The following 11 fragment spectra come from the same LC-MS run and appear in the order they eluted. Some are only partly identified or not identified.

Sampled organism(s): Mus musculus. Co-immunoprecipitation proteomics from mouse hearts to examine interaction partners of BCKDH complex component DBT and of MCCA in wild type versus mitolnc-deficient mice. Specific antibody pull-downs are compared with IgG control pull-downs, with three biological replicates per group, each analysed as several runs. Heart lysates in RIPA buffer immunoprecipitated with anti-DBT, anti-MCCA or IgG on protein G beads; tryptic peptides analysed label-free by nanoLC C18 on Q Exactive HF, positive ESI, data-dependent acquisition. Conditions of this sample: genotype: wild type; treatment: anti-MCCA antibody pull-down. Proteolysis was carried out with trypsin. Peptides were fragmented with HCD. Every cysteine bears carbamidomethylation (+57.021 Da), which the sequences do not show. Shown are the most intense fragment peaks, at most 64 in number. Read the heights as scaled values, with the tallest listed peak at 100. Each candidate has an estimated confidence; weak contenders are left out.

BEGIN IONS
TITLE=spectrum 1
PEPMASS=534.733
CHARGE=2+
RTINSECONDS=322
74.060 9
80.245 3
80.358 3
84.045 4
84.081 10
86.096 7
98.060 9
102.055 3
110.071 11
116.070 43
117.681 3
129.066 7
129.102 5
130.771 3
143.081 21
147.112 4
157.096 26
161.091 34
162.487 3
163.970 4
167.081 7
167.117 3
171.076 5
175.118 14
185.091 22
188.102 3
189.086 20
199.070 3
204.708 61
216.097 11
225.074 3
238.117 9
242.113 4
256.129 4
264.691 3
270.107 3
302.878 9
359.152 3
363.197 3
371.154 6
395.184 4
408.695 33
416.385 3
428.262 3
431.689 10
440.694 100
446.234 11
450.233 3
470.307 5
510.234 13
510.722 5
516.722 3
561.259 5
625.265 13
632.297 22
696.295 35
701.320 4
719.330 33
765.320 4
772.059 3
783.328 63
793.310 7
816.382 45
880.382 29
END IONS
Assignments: y1 +R = 175.12; y3 +ST = 363.20; y4 +M(ox) = 510.23; y5 +D = 625.27; y6 +A = 696.30; y7 +S = 783.33; y8 +P = 880.38; y8++ = 440.69; b2 +ST = 189.09; b8 = 793.31; y4-CH4SO = 446.23; y5-CH4SO = 561.26; y6-CH4SO = 632.30; y7-CH4SO = 719.33; y7-H2O = 765.32; y8-CH4SO = 816.38; y8-CH4SO++ = 408.70; y8-H2O++ = 431.69; b2-H2O = 171.08; a2 = 161.09; int PS-CO = 157.10; int PS-H2O = 167.08; int PS = 185.09; int PSA-H2O = 238.12; int PSA = 256.13; int PSAD = 371.15; imm(T) = 74.06
Ranking: {"STPSADM(ox)STR": "99%"}
Calculated mass: 1067.4553 Da; Cleavages seen: 8 of 9; Neutral mass: 1067.451 Da

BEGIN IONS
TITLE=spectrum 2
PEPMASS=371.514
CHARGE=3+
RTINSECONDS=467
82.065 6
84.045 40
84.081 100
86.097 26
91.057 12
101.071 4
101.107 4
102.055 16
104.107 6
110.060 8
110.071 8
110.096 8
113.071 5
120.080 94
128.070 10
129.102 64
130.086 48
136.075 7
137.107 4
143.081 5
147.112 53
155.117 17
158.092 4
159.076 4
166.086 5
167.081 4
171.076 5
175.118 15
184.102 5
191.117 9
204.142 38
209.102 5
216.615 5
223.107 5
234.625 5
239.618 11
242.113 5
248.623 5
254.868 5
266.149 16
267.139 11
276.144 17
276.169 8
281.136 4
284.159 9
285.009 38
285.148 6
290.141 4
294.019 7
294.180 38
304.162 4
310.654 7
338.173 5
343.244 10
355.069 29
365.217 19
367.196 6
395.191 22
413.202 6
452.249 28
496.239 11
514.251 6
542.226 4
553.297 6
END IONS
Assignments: y1 +K = 147.11; y2 +F = 294.18; y3 +A = 365.22; y4 +S = 452.25; y5 +T = 553.30; b2 +(+26)-EK = 284.16; b3 +E = 413.20; y1-H2O = 129.10; y1-NH3 = 130.09; y2-H2O = 276.17; b2-H2O = 266.15; b3-H2O = 395.19; b4-CH4SO = 496.24; b4-H2O = 542.23; a1 = 128.07; imm(E-H2O) = 84.05; imm(K-NH3) = 84.08; imm(K) = 101.11; imm(E) = 102.06; imm(F) = 120.08
Ranking: {"(+26)-EKEM(ox)TSAFK": "80%"}
Neutral mass: 1111.520 Da

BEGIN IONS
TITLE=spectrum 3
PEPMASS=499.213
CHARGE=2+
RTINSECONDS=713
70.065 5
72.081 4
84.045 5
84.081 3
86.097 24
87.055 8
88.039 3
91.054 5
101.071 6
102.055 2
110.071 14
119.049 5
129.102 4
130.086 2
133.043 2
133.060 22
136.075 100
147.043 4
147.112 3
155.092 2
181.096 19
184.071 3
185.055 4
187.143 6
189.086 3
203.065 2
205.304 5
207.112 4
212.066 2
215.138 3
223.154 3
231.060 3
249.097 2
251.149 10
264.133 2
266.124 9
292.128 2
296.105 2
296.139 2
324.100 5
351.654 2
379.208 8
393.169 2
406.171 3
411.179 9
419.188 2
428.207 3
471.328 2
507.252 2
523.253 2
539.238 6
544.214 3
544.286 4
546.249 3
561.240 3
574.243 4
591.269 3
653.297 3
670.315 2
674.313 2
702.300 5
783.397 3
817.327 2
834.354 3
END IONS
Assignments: y1 +N = 133.06; y4 +HQY = 561.24; y6 +CL = 834.35; b2 +YC = 324.10; b4 +LH = 574.24; b5 +Q = 702.30; b5++ = 351.65; y3-H2O = 406.17; y4-NH3 = 544.21; y6-NH3 = 817.33; a2 = 296.11; a4 = 546.25; int LH-CO = 223.15; int LH = 251.15; int QY-CO = 264.13; int HQ = 266.12; int QY = 292.13; int LHQ = 379.21; int CLH = 411.18; int CLHQ = 539.24; imm(Q-NH3) = 84.05; imm(L/I) = 86.10; imm(N) = 87.06; imm(Q) = 101.07; imm(H) = 110.07; imm(C(cam)) = 133.04; imm(Y) = 136.08
Ranking: {"YCLHQYN": "98%"}
Calculated mass: 996.4124 Da; Cleavages seen: 6 of 6; Neutral mass: 996.411 Da

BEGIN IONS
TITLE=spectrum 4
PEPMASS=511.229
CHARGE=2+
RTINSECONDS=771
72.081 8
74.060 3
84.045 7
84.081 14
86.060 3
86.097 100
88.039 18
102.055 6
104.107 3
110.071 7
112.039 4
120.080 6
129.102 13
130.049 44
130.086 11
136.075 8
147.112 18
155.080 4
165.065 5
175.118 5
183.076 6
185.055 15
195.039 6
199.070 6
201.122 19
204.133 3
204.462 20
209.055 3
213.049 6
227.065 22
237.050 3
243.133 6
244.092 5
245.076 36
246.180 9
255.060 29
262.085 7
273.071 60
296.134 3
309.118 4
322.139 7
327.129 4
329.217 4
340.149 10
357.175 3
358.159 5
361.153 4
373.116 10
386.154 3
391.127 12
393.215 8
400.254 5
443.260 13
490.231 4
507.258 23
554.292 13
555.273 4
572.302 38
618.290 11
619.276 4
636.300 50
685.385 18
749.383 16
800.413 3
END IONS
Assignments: y1 +K = 147.11; y2 +V = 246.18; y3 +M(ox) = 393.22; y4 +N = 507.26; y5 +E = 636.30; y6 +I = 749.38; b2 +(ac)-DD = 273.07; b3 +I = 386.15; y1-H2O = 129.10; y1-NH3 = 130.09; y3-CH4SO = 329.22; y4-CH4SO = 443.26; y4-NH3 = 490.23; y5-CH4SO = 572.30; y5-H2O = 618.29; y5-NH3 = 619.28; y6-CH4SO = 685.39; y7-CH4SO = 800.41; b2-H2O = 255.06; a1 = 130.05; a2 = 245.08; a3 = 358.16; int IE = 243.13; int EN = 244.09; int NM(ox) = 262.09; int IEN = 357.18; int NM(ox)V = 361.15; int ENM(ox)-H2O = 373.12; int ENM(ox) = 391.13; imm(V) = 72.08; imm(E-H2O) = 84.05; imm(K-NH3) = 84.08; imm(L/I) = 86.10; imm(D) = 88.04; imm(E) = 102.06
Ranking: {"(ac)-DDIENM(ox)VK": "75%"}
Neutral mass: 1020.443 Da

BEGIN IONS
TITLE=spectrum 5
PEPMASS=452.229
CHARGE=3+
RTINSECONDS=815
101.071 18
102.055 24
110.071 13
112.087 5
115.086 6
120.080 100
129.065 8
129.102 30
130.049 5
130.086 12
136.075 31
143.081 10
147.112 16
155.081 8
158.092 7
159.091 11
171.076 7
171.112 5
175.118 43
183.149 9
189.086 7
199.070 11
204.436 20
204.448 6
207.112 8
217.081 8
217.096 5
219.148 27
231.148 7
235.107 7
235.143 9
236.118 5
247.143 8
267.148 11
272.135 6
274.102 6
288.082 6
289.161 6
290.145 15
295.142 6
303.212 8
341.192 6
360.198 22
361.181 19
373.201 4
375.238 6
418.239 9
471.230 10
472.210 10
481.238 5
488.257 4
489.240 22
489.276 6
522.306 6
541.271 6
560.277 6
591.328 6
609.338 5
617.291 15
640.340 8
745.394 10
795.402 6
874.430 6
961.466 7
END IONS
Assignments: y1 +R = 175.12; y2 +N(deam) = 290.15; y3 +A = 361.18; y4 +Q = 489.24; y5 +A = 560.28; b3 +KVF = 375.24; b4 +F = 522.31; b5 +S = 609.34; b7 +EG = 795.40; y1-NH3 = 158.09; y2-H2O = 272.14; y4-H2O = 471.23; y4-NH3 = 472.21; b5-H2O = 591.33; int SEG = 274.10; imm(Q) = 101.07; imm(E) = 102.06; imm(R-NH3) = 112.09; imm(F) = 120.08
Ranking: {"KVFFSEGAQAN(deam)R": "65%", "KVFFSEGAQ(deam)ANR": "30%"}
Positional isomers that this scan does not fully resolve.
Neutral mass: 1353.665 Da

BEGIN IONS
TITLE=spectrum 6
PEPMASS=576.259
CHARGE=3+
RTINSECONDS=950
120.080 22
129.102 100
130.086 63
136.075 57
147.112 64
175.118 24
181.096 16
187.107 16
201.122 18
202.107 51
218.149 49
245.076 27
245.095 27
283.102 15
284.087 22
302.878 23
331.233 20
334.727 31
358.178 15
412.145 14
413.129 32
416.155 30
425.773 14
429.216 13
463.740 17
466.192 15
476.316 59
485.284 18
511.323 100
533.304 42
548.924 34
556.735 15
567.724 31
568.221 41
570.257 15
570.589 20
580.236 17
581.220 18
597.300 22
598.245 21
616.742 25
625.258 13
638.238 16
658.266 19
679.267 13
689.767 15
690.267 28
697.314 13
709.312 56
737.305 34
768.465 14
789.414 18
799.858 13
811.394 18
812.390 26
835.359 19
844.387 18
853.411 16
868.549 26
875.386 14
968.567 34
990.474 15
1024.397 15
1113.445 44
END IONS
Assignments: y1 +K = 147.11; y2 +A = 218.15; y3 +I = 331.23; y7 = 853.41; y8 +H = 990.47; y14++ = 799.86; b6 = 638.24; b7 +V = 737.31; b11++ = 625.26; y1-H2O = 129.10; y1-NH3 = 130.09; y2-NH3 = 201.12; y5-CH4SO = 511.32; y7-CH4SO = 789.41; b10-H2O++ = 567.72; b10-NH3++ = 568.22; b11-NH3++ = 616.74; b12-H2O++ = 689.77; b12-NH3++ = 690.27; a7 = 709.31; precursor-H2O+++ = 570.26; precursor-NH3+++ = 570.59; int PM(ox)I = 358.18; int HYD = 416.16; int PM(ox)IA = 429.22; imm(Y) = 136.08
Ranking: {"QGDEVSVHYDPM(ox)IAK plus a sodium ion in place of a proton (+21.982 Da), site not determined": "90%"}
Neutral mass: 1725.755 Da

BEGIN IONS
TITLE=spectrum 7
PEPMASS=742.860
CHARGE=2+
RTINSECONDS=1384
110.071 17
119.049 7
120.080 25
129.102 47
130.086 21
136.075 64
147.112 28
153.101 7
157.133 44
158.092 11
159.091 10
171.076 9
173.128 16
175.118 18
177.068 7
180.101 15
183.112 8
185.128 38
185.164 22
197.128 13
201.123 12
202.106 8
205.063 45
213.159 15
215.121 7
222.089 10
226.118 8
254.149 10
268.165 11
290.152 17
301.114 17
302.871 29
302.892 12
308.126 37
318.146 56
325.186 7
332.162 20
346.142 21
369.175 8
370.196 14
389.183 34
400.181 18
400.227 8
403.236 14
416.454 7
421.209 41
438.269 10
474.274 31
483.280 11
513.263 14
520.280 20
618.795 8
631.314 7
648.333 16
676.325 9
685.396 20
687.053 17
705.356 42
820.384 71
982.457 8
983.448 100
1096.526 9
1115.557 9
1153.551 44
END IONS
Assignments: y1 +K = 147.11; y5 = 648.33; y6 +G = 705.36; y7 +N(deam) = 820.38; y8 +Y = 983.45; y9 +L = 1096.53; y10 +G = 1153.55; b2 +AL = 185.13; b3 +M(ox) = 332.16; b4 +G = 389.18; y1-H2O = 129.10; y1-NH3 = 130.09; y5-NH3 = 631.31; b3-CH4SO = 268.17; b4-CH4SO = 325.19; b5-CH4SO = 438.27; a2 = 157.13; int LM(ox)G = 318.15; imm(Y) = 136.08
Ranking: {"ALM(ox)GLYN(deam)GQ(deam)VLCK": "90%"}
Calculated mass: 1483.7051 Da; Cleavages seen: 8 of 12; Neutral mass: 1483.705 Da

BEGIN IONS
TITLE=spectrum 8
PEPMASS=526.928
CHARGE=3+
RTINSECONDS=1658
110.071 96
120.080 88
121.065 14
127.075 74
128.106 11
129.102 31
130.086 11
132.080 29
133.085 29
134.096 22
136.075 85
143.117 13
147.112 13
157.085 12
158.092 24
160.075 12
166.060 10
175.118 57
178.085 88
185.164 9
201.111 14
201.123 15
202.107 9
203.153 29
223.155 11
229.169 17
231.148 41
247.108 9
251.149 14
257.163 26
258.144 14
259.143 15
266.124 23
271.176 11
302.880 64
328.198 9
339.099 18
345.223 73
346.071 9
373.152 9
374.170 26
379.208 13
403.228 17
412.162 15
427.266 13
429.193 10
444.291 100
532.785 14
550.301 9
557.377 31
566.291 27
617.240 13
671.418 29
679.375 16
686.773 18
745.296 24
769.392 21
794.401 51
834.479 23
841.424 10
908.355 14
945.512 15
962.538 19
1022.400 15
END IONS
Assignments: y1 +R = 175.12; y3 +GL = 345.22; y4 +V = 444.29; y5 +I = 557.38; y6 +N = 671.42; y7 +Y = 834.48; y8 +Q = 962.54; y9++ +H = 550.30; b4 = 617.24; b5 +Q = 745.30; b5++ = 373.15; b7 +YN = 1022.40; y1-NH3 = 158.09; y2-NH3 = 271.18; y3-NH3 = 328.20; y4-NH3 = 427.27; y8-NH3 = 945.51; int LHQ = 379.21; imm(H) = 110.07; imm(Y) = 136.08
Ranking: {"(carb)-YCLHQYNIVGLR": "85%"}
Calculated mass: 1577.7773 Da; Cleavages seen: 8 of 11; Neutral mass: 1577.762 Da

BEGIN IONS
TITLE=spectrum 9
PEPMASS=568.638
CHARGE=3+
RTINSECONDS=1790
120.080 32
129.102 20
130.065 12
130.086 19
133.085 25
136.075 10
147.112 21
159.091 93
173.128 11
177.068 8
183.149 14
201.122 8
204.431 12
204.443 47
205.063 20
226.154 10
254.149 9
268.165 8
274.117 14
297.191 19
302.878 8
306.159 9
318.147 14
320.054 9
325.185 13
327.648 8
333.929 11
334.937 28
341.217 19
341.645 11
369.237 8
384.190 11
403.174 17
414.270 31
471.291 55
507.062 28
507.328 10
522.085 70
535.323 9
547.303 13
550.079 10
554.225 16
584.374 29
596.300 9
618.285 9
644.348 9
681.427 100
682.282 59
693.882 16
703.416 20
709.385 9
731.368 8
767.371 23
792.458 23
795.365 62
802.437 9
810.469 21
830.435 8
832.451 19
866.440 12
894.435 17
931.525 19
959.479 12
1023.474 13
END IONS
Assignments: y1 +K = 147.11; y4 +PGI = 414.27; y5 +G = 471.29; y6 +L = 584.37; y7 +P = 681.43; y7++ = 341.22; y8 +E = 810.47; y12++ = 644.35; y13++ +V = 693.88; b2 +M(ox)G = 205.06; b3 +L = 318.15; b5 +VD(na) = 554.23; b6 +Q = 682.28; b7 +L = 795.37; b8 +V = 894.44; b9 +E = 1023.47; y1-H2O = 129.10; y1-NH3 = 130.09; y8-H2O = 792.46; b3-CH4SO = 254.15; b6-CH4SO = 618.29; b7-CH4SO = 731.37; b8-CH4SO = 830.44; b9-CH4SO = 959.48; a2 = 177.07; a7 = 767.37; a8 = 866.44; precursor-CH4SO+++ = 547.30; int PLG = 268.17; int LGPG = 325.19; int PLGPGI = 535.32
Ranking: {"M(ox)GLVDQLVEPLGPGIK with a sodium ion in place of a proton (+21.982 Da); the site is not settled": "90%"}
Neutral mass: 1702.892 Da

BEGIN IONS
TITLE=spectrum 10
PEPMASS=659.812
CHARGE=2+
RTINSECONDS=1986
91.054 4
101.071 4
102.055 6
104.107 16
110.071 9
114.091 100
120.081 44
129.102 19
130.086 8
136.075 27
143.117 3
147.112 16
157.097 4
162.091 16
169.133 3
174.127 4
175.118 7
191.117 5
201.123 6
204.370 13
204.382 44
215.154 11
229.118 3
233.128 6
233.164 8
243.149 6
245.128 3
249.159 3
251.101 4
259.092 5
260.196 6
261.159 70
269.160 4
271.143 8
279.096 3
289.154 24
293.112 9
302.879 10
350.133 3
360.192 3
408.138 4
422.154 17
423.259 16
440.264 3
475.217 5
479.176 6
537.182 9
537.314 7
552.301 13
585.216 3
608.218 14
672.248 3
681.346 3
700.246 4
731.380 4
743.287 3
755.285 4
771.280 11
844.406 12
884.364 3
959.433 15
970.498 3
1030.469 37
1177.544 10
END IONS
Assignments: y1 +K = 147.11; y2 +I = 260.20; y3 +Y = 423.26; y4 +E = 552.30; y5 +E = 681.35; y6 +Y = 844.41; y7 +D = 959.43; y8 +A = 1030.47; y9 +F = 1177.54; b2 +(ac)-VF = 289.15; b3 +A = 360.19; b4 +D = 475.22; y1-H2O = 129.10; y1-NH3 = 130.09; b2-H2O = 271.14; a1 = 114.09; a2 = 261.16; int DY-CO = 251.10; int EE = 259.09; int DY = 279.10; int YE = 293.11; int ADY = 350.13; int DYE = 408.14; int YEE = 422.15; int ADYE = 479.18; int DYEE = 537.18; int YEEY = 585.22; imm(E) = 102.06; imm(F) = 120.08; imm(Y) = 136.08
Ranking: {"(ac)-VFADYEEYIK": "85%"}
Calculated mass: 1317.6129 Da; Cleavages seen: 9 of 9; Neutral mass: 1317.609 Da

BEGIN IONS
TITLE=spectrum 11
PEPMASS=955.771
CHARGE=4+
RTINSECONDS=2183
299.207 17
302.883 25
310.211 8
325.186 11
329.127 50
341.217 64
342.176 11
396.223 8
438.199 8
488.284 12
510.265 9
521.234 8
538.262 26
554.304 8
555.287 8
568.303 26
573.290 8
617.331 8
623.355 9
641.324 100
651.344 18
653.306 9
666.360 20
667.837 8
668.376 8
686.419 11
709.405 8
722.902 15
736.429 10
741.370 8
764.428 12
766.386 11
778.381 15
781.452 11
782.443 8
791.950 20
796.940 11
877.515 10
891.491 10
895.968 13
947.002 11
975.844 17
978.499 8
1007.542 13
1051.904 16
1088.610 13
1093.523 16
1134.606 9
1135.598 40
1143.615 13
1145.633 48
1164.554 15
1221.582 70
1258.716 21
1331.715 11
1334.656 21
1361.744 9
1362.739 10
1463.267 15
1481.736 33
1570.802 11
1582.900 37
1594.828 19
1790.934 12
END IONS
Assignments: y7 = 641.32; y8 +H = 778.38; y10 +VT = 978.50; y11 +D = 1093.52; y12 +A = 1164.55; y13 +G = 1221.58; y14 +L = 1334.66; y14++ = 667.84; y15 +F = 1481.74; y15++ = 741.37; y16 +I = 1594.83; y18 +PV = 1790.93; y18++ = 895.97; y28++ = 1463.27; y28+++ = 975.84; b6 = 555.29; b7 +I = 668.38; b8 +L = 781.45; b6-NH3 = 538.26; b7-NH3 = 651.34; b8-NH3 = 764.43; b9-NH3 = 877.52; int PVI = 310.21; int QPV = 325.19; int NIL = 341.22; int NNI = 342.18; int LPQG = 396.22; int PPAGD = 438.20
Ranking: {"LGGVNNILLPQGRPPVFQQPVIFLGADVTHPPAGDGK at M+1": "90%"}
Calculated mass: 3818.0632 Da; Cleavages seen: 14 of 36; Neutral mass: 3819.055 Da (M+1 peak)